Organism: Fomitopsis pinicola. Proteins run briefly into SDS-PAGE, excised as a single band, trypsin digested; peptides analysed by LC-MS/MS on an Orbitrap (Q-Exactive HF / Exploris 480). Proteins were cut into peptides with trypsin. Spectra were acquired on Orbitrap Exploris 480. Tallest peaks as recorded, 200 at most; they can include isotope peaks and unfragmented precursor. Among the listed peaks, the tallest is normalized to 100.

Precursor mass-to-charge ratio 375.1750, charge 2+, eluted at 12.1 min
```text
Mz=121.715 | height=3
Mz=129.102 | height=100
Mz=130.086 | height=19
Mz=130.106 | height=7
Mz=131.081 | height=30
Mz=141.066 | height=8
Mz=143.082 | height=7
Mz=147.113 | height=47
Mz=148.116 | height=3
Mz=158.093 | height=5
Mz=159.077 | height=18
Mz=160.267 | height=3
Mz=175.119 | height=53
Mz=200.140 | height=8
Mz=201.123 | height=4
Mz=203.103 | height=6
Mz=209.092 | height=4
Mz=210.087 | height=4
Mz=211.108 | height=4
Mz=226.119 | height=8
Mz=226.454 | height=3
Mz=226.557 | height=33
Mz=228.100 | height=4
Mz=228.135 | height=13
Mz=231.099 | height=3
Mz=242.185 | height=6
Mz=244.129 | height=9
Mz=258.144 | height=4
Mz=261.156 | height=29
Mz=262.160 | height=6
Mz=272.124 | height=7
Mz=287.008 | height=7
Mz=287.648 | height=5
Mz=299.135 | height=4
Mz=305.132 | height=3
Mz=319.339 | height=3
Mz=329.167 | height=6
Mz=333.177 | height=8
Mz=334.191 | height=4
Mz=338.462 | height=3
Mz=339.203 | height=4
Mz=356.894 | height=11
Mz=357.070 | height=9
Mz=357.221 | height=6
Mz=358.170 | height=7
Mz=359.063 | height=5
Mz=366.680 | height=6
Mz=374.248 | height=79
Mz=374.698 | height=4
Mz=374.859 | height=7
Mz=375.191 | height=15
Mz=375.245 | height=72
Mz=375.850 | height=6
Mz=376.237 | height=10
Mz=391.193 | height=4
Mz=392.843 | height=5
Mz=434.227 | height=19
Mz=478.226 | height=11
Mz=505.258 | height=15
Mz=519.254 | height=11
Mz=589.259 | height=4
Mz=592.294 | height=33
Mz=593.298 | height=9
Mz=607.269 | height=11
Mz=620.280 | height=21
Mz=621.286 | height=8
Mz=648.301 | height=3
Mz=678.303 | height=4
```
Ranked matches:
1. AAESSER (confidence 95%)
Modified residues: none
Elemental formula: C28H48N10O14
Explained intensity: 13%
Backbone bonds with an ion: 5 of 6
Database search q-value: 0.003
Precursor neutral mass: 748.335 Da
Residues whose order the peaks leave open: S5-E6
Fragment matches: b2 (143.082); y1-NH3 (158.093); y1 (175.119); a3 (244.129); b3 (272.124); y3 (391.193); y4 (478.226); y5-H2O (589.259); y5 (607.269); y6 (678.303)